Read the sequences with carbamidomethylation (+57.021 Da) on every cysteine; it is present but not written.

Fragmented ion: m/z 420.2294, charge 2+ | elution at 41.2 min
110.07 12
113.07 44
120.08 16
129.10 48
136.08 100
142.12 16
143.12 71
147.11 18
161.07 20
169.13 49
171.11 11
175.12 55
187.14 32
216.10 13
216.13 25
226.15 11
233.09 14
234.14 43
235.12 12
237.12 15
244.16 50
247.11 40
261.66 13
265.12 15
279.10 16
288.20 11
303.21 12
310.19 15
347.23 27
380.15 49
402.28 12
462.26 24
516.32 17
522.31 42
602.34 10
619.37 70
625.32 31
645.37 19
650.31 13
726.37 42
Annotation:
129.10 → y1-18
136.08 → immonium Y
147.11 → y1
187.14 → a2
216.13 → y2-18
234.14 → y2
347.23 → y3
380.15 → TYD internal
462.26 → y4
625.32 → y5
726.37 → y6
Suggested sequence: ITYDLSK
Confidence: high, 99%
Lower-ranked matches: none close
Modifications: none
Chemical formula: C38H62N8O13
Error: +0.7 ppm
Bond coverage: 6 of 6
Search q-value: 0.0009
Precursor neutral mass: 838.444 Da
Order not fixed by the main ion series: none

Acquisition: This sample is of Arabidopsis thaliana origin. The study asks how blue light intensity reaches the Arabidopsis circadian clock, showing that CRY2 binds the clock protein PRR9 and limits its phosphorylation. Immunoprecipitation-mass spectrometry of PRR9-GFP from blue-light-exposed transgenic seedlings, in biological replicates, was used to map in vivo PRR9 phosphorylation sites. Sample conditions: genotype: PRR9:PRR9-GFP transgenic; material: seedlings; treatment: blue light 40 µmol m-2 s-1; time: 5 h blue light from ZT0 (ZT5); medium: MS medium with 3% sucrose; extract: GFP-Trap immunoprecipitation of PRR9-GFP, on-bead trypsin digest. Digestion enzyme: trypsin. Measured on Orbitrap Fusion Lumos (HCD).